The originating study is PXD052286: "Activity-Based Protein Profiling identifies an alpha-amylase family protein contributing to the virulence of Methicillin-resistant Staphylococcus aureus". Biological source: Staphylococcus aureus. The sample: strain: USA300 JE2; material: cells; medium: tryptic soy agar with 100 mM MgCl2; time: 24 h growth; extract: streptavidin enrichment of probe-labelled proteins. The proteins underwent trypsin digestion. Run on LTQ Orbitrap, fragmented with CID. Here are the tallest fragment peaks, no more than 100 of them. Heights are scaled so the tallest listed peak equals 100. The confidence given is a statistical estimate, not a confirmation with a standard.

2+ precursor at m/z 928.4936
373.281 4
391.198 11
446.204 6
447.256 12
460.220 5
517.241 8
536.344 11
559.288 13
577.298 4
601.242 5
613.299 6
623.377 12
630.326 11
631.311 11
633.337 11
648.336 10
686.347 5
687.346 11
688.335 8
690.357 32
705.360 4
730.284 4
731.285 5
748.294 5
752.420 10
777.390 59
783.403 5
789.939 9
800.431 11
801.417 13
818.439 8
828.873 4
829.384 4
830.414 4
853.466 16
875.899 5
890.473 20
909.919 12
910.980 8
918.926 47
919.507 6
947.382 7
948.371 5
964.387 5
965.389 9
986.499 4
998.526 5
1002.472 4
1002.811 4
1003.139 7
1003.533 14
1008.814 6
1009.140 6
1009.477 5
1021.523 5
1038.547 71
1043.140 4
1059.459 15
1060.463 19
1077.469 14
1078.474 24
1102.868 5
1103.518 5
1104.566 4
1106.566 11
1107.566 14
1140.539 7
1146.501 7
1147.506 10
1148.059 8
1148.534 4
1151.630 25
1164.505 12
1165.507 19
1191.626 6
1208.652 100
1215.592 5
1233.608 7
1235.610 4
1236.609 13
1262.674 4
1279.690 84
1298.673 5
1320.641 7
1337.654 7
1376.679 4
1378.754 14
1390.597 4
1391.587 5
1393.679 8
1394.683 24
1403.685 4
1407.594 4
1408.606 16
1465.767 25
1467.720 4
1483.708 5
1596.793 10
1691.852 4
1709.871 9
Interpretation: NYLSVAGLNATESYLLK
Probability: 99%
Alternatives: none close
Formula: C84H134N20O27; Share of listed intensity explained: 45%; Cleavages seen: 14 of 16; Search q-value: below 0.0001; Order not shown by the fragments: N1-Y2, N9-A10
Ions assigned:
* 373.28 = y3
* 391.20 = b3
* 460.22 = b4-H2O
* 536.34 = y4
* 559.29 = b5-H2O
* 577.30 = b5
* 623.38 = y5
* 630.33 = b6-H2O
* 631.31 = b6-NH3
* 648.34 = b6
* 687.35 = b7-H2O
* 688.34 = b7-NH3
* 705.36 = b7
* 752.42 = y6
* 789.94 = y15++
* 800.43 = b8-H2O
* 801.42 = b8-NH3
* 818.44 = b8
* 853.47 = y7
* 986.50 = b10-NH3
* 1021.52 = y9-NH3
* 1038.55 = y9
* 1104.57 = b11
* 1151.63 = y10
* 1191.63 = y11-NH3
* 1208.65 = y11
* 1215.59 = b12-H2O
* 1233.61 = b12
* 1262.67 = y12-NH3
* 1279.69 = y12
* 1320.64 = b13
* 1378.75 = y13
* 1483.71 = b14
* 1596.79 = b15
* 1691.85 = b16-H2O
* 1709.87 = b16